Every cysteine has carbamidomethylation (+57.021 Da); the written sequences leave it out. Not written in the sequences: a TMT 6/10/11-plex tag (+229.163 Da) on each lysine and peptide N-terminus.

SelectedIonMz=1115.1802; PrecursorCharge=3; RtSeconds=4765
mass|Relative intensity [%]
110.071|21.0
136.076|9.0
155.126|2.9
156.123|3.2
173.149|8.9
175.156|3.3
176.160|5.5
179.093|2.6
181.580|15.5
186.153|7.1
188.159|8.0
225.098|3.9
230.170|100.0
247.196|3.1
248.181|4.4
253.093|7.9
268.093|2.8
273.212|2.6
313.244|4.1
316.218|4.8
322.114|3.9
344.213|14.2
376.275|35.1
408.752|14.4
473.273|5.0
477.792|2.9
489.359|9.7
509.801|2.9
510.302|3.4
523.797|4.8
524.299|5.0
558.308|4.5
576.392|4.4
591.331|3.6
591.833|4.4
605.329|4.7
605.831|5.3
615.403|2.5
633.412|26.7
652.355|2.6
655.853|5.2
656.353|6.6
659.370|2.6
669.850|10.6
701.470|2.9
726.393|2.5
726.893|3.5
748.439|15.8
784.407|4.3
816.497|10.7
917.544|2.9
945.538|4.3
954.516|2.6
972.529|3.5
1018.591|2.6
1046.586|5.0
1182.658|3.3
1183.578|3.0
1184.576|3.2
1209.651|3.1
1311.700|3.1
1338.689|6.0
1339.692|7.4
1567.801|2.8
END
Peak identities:
- y1 +K, 376.275
- y2 +L, 489.359
- y3 +S, 576.392
- y4 +G, 633.412
- y5 +D, 748.439
- y7 +SH, 972.529
- b1 +N, 344.213
- b2 +K, 701.470
- b3 +D, 816.497
- b3^2, 408.752
- b4 +E, 945.538
- b4^2, 473.273
- b5 +T, 1046.586
- b5^2, 523.797
- b6 +Y, 1209.651
- b6^2, 605.329
- b7 +E, 1338.689
- b7^2, 669.850
- b8^2 +I, 726.393
- y4-H2O, 615.403
- y7-H2O, 954.516
- y9-NH3, 1184.576
- a1, 316.218
- a4, 917.544
- a5, 1018.591
- SH internal, 225.098
- HD internal, 253.093
- immonium H, 110.071
- immonium Y, 136.076
- whole tag, 230.170
- b5^2 isotope, 524.299
- b6^2 isotope, 605.831
- b8^2 isotope, 726.893
- b7 isotope, 1339.692
Candidate: NKDETYEIDS[+79.9663]T[+79.9663]VENDSHDGSLK (prob. 75%); else NKDETYEIDS[+79.9663]TVENDS[+79.9663]HDGSLK (prob. 20%); else NKDETYEIDST[+79.9663]VENDS[+79.9663]HDGSLK (prob. 5%)
From protein: Pre-mRNA-processing-splicing factor 8, putative (PF3D7_0405400, Q8I1X5)
Location: 842-863
Protein's organism: Plasmodium falciparum
Observed mass: 3342.519 Da

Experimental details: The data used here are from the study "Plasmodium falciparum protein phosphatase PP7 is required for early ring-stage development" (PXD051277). Species sampled: Plasmodium falciparum 3D7. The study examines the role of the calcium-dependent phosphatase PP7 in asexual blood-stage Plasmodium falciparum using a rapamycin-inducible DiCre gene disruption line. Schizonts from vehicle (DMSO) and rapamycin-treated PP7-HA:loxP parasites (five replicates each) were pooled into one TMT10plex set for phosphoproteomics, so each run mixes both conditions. Conditions of this sample: strain: 3D7 DiCre PP7-HA:loxP; material: schizonts (saponin-lysed parasite pellet); medium: RPMI 1640 with Albumax II in human erythrocytes; extract: SMOAC phosphopeptide enrichment, basic reversed-phase fractionation; tmt channels: vehicle (DMSO) vs rapamycin-induced PP7 disruption, 5 each; fraction: fraction 4. Enzymatic digestion was performed using trypsin. Data were collected with HCD fragmentation on Orbitrap Eclipse.